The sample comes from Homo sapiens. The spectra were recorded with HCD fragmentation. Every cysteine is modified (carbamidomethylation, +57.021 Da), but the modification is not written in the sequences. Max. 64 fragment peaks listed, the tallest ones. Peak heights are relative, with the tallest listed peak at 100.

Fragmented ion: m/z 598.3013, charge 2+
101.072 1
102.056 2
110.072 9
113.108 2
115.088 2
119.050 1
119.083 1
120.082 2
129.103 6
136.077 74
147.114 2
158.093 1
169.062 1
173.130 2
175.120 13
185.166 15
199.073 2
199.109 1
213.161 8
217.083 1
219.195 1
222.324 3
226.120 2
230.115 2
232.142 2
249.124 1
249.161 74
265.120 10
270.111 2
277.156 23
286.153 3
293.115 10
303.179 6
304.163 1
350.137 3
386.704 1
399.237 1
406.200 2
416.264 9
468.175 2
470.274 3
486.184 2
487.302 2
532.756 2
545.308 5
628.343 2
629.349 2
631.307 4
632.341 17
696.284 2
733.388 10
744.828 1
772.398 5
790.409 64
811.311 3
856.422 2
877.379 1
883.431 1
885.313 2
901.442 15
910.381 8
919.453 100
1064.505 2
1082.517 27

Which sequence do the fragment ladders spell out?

Precursor: m/z 598.3013; charge: 2+; neutral mass: 1194.588 Da.

We read the y series from the C-terminus, starting from water plus a proton (19.018):
y1 175.120: +156.102 = R
y2 303.179: +128.059 = Q
y3 416.264: +113.085 = L/I
y4 545.308: +129.044 = tentatively E
y5 632.341: +87.033 = S
y6 733.388: +101.047 = T
y7 790.409: +57.021 = G
y8 919.453: +129.044 = E
y9 1082.517: +163.064 = Y
From the last y ion up to MH+: 113.08 = L/I

b series, read from the N-terminus, beginning at a proton (1.007):
b2 277.156: +276.149 = a gap (could be L/I + Y, in either order)
b3 406.200: +129.044 = E

Combined: LYEGTS<129.044>LQR. These steps give only the mass of each gap. L stands for leucine or isoleucine, which have the same mass.

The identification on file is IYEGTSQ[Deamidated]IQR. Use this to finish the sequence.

Q[Deamidated] accounts for the 129.044 gap (calc. 129.043).
Calculated mass 1194.588 Da; observed 1194.588 Da.

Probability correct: 99%
Peak assignments:
101.072 → imm. Q
102.056 → imm. E
136.077 → imm. Y
158.093 → y_1-NH3
175.120 → y_1
199.073 → internal SQ[Deamidated]-H2O
217.083 → internal SQ[Deamidated]
249.161 → a_2
265.120 → internal YE-CO
277.156 → b_2
286.153 → y_2-NH3
293.115 → internal YE
303.179 → y_2
350.137 → internal YEG
386.704 → y_7-H2O 2+
399.237 → y_3-NH3
406.200 → b_3
416.264 → y_3
532.756 → y_9-H2O 2+
545.308 → y_4
632.341 → y_5
733.388 → y_6
772.398 → y_7-H2O
790.409 → y_7
901.442 → y_8-H2O
919.453 → y_8
1064.505 → y_9-H2O
1082.517 → y_9